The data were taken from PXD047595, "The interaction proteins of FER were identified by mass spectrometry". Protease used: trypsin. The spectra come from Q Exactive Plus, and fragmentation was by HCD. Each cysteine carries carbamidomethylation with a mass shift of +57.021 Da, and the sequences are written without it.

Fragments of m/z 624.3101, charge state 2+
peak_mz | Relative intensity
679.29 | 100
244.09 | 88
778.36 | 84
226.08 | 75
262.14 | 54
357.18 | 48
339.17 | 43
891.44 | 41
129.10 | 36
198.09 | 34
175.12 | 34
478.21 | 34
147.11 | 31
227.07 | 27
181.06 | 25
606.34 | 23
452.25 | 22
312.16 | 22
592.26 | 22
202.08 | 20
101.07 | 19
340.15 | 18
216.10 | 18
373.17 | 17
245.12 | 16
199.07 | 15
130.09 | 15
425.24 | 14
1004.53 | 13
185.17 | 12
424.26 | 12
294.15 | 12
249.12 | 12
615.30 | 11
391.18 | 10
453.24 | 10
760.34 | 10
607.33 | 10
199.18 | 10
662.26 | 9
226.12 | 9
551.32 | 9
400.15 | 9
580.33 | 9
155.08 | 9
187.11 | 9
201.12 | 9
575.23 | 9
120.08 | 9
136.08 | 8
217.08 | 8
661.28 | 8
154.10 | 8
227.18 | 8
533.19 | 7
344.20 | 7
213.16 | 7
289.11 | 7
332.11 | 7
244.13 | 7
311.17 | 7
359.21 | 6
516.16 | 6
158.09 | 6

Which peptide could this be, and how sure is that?
QDIIVSNSEDK
P(correct): 0.99

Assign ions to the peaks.
a1	101.07
y1-H2O	129.10
y1-NH3	130.09
y1	147.11
int. IV-CO	185.17
int. VS	187.11
int. SE-H2O	199.07
int. II-CO	199.18
int. SN	202.08
int. IV	213.16
a2	216.10
int. SE	217.08
b2-H2O	226.08
b2-NH3	227.07
int. II	227.18
b2	244.09
y2-H2O	244.13
y2	262.14
int. SNS	289.11
int. SED	332.11
b3-H2O	339.17
y6(2+)	340.15
b3	357.18
y3-H2O	373.17
y3	391.18
b4-H2O	452.25
y4	478.21
b5-H2O	551.32
y5-NH3	575.23
y5	592.26
parent-H2O(2+)	615.30
y6-H2O	661.28
y6-NH3	662.26
y6	679.29
y7-H2O	760.34
y7	778.36
y8	891.44
y9	1004.53

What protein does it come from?
Coatomer subunit alpha-1 (At1g62020, Q94A40), residues 260 to 270 (not unique: other genes encoding it, 5).

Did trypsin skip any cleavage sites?
Missed cleavages: none.

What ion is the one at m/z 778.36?
The peak at m/z 778.36 is y7: the last 7 residues (VSNSEDK), charge 1+.